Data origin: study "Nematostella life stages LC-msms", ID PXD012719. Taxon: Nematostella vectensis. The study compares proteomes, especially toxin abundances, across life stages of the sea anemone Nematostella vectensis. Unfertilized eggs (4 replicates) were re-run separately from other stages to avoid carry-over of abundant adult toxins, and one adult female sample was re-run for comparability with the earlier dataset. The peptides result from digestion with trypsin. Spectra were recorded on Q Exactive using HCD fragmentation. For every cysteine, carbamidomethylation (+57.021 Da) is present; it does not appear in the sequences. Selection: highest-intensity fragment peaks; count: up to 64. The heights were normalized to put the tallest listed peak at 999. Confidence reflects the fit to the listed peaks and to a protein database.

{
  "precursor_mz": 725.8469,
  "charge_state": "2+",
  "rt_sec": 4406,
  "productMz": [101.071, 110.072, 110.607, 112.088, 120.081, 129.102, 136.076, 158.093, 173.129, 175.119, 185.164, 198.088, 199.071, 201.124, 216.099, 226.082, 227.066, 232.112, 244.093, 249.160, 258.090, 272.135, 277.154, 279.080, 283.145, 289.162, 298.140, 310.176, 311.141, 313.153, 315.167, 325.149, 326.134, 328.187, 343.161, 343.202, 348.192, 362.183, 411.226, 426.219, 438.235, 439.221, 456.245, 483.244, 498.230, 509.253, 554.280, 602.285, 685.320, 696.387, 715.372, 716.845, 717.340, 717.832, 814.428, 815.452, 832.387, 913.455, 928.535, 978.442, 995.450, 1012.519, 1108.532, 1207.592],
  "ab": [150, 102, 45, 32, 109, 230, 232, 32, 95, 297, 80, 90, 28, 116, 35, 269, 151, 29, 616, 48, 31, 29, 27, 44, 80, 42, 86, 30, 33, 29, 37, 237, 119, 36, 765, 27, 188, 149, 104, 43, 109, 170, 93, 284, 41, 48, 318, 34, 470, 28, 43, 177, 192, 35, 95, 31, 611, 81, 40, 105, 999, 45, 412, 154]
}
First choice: QDVIYFMAGHNR
Estimated confidence: confident
Error: -2.1 ppm | Explained intensity: 80% | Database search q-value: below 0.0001 | Protein match: Histidine kinase/HSP90-like ATPase domain-containing protein (NEMVEDRAFT_v1g181671, A7RT97) | Position in protein: 551-562 | Measured neutral mass: 1449.679 Da | Order not shown by the fragments: Q1-D2
Fragment annotation: 101.07: a1, 110.07: imm. H, 112.09: imm. R-NH3, 120.08: imm. F, 136.08: imm. Y, 158.09: y1-NH3, 175.12: y1, 216.10: a2, 226.08: b2-H2O, 227.07: b2-NH3, 244.09: b2, 249.16: int. IY-CO, 272.14: y2-NH3, 277.15: int. IY, 283.15: int. YF-CO, 289.16: y2, 311.14: int. YF, 315.17: a3, 325.15: b3-H2O, 326.13: b3-NH3, 328.19: int. DVI, 343.16: b3, 426.22: y3, 438.24: b4-H2O, 439.22: b4-NH3, 456.25: b4, 483.24: y4, 498.23: y8^2+, 554.28: y5, 602.29: b5-NH3, 685.32: y6, 716.85: prec-H2O^2+, 717.34: prec-NH3^2+, 832.39: y7, 995.45: y8, 1108.53: y9, 1207.59: y10